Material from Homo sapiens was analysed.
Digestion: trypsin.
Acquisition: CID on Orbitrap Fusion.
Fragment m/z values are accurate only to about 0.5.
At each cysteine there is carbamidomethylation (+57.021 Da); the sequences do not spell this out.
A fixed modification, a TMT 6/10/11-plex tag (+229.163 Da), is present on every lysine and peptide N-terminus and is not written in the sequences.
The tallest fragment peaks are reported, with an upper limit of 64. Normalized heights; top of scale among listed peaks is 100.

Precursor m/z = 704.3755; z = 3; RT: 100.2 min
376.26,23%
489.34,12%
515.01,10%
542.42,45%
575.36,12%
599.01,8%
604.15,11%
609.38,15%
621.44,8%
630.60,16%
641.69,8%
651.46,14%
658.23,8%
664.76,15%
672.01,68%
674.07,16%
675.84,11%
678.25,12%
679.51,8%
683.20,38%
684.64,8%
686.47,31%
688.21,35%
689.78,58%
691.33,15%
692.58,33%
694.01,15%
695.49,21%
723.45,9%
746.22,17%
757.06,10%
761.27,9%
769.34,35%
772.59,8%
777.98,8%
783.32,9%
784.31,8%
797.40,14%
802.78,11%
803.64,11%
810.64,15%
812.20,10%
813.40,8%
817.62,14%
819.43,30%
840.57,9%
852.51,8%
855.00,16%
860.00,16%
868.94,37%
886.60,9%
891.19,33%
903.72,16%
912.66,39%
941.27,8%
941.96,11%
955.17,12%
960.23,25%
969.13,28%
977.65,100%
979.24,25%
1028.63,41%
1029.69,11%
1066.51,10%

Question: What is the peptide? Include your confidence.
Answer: TFMCTGRPGWLTVSLR - firm, 99%

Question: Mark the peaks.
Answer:
575.36 → y5
688.21 → y6
1028.63 → y9
515.01 → y9^2
621.44 → y11^2
672.01 → y12^2
817.62 → y14^2
891.19 → y15^2
609.38 → b3
769.34 → b4
542.42 → b7^2
819.43 → b12^2
868.94 → b13^2
912.66 → b14^2
969.13 → b15^2
852.51 → b5-H2O
1066.51 → b7-NH3
1029.69 → y9+i